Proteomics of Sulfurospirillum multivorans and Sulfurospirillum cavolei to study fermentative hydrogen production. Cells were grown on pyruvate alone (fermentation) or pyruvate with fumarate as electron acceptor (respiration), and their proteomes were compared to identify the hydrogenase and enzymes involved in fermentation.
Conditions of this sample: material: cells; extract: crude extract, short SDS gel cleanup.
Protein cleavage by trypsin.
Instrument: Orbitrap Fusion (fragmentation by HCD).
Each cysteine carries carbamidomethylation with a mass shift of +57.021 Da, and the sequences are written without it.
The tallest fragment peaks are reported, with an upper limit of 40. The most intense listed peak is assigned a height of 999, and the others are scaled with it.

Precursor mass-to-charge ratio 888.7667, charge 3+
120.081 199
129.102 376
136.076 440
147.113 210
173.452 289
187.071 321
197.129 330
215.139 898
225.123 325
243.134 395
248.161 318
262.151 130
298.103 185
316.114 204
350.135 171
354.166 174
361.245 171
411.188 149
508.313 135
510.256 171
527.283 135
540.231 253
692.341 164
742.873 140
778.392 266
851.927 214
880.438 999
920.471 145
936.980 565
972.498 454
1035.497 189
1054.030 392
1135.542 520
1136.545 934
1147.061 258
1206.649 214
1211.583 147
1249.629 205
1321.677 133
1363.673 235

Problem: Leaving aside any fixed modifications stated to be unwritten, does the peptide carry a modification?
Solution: No, nothing to report.

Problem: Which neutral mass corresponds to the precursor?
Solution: 2663.278 Da, calculated as (m/z − 1.00728) × 3.

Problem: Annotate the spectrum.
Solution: 120.081: imm. F, 129.102: y1-18, 136.076: imm. Y, 147.113: y1, 187.071: internal-EG, 215.139: a2, 225.123: b2-18, 243.134: b2, 248.161: y2, 298.103: internal-EGE-18, 316.114: internal-EGE, 350.135: internal-GEY, 354.166: b3-18, 361.245: y3, 411.188: b4-18, 508.313: y4, 540.231: b5-18, 742.873: y13^2, 778.392: y14^2, 851.927: y15^2, 880.438: y16^2, 936.980: y17^2, 972.498: y18^2, 1054.030: y19^2, 1147.061: y21^2, 1206.649: y11, 1211.583: y22^2, 1321.677: y12

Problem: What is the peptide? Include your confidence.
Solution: ELEGEYALGFAYDGDADRLAFLTK
Confidence: 98%
Runners-up: none in contention

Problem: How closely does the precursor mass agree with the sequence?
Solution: m/z (calc) = 888.7658; error = +1.0 ppm.

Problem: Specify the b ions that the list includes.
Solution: b2.

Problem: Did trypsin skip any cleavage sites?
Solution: Total missed: 1 (after R18).

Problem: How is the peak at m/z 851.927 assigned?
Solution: That peak, m/z 851.927, is y15^2: the last 15 residues (FAYDGDADRLAFLTK), charge 2+.